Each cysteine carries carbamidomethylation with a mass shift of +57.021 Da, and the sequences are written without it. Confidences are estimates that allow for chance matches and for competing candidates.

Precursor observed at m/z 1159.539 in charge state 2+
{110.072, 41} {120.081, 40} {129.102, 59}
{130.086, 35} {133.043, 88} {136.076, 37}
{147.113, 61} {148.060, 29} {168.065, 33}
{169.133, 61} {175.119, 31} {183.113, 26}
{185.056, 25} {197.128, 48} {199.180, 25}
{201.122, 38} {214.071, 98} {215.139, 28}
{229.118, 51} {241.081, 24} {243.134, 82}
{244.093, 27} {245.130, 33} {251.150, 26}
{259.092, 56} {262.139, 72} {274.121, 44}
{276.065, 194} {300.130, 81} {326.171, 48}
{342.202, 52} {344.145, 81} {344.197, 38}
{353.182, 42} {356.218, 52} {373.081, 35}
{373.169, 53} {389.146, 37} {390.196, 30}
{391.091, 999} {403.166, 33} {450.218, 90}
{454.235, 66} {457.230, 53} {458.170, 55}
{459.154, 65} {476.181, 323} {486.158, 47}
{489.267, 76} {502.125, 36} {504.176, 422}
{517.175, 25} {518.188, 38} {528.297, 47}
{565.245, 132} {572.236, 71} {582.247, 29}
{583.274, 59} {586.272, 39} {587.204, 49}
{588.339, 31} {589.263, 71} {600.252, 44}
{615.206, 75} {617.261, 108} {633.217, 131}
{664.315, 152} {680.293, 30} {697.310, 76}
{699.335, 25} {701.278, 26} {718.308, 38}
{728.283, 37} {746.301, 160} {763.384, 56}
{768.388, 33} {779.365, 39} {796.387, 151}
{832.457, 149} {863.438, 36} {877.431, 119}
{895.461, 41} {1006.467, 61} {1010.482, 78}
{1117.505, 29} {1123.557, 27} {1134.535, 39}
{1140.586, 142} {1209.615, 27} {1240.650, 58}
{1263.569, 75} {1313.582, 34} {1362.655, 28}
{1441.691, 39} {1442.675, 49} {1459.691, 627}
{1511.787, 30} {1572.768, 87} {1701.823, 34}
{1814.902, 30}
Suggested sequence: CDDIIELPVEQENVVDSTDK
Match probability: 0.99
Modified residues: only the fixed ones
Calculated mass: 2317.0631 Da
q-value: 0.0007
Stretches of unproven order: C1-D2, P8-V9, S17-T18
Peak labels: y1-H2O+ 129.10, y1-NH3+ 130.09, a1+ 133.04, y1+ 147.11, internal PV-CO 169.13, internal PV 197.13, internal DI-CO 201.12, internal IE-CO 215.14, internal DI 229.12, internal IE 243.13, internal EN 244.09, y2+ 262.14, b2+ 276.07, internal PVE 326.17, internal DII 342.20, internal DDI 344.15, internal IIE 356.22, b3-H2O+ 373.08, b3+ 391.09, y4+ 450.22, internal DDII 457.23, a4+ 476.18, b4+ 504.18, y5+ 565.25, internal PVEQE 583.27, a5+ 589.26, b5+ 617.26, y6+ 664.32, internal PVEQEN 697.31, a6+ 718.31, b6+ 746.30, y7+ 763.38, y8+ 877.43, y9+ 1006.47, y10-NH3+ 1117.51, y10+ 1134.54, y11+ 1263.57, y13-H2O+ 1441.69, y13-NH3+ 1442.68, y13+ 1459.69, y14+ 1572.77, y15+ 1701.82, y16+ 1814.90

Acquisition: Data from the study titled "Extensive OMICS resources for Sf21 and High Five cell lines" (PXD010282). Species listed for the study: Spodoptera frugiperda and Trichoplusia ni. The sample: strain: Sf21; material: cells; extract: tryptic peptides, high pH reversed-phase prefractionated; method: MaxQuant Andromeda peak list, HCD FTMS. Protease: trypsin. Where isotope peaks gave a fragment's charge, it was converted to its singly charged m/z.